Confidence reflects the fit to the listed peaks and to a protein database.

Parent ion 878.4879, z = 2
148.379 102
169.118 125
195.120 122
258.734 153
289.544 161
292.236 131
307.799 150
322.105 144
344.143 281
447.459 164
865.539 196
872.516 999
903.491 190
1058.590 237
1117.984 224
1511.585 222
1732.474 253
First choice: DLDLIQWPPFLLASK - 0.60
Measured neutral mass: 1754.961 Da
Fragment matches:
b3: 344.14
y8: 872.52
y9: 1058.59

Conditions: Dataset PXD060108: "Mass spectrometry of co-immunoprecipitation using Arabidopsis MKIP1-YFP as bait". Taxonomy: Arabidopsis thaliana. The sample: strain: Col-0; extract: anti-YFP co-immunoprecipitate. Cleavage enzyme: trypsin. MS/MS acquired on Q Exactive. Multiply charged fragments may be listed at their singly charged m/z, since the data were charge-deconvoluted.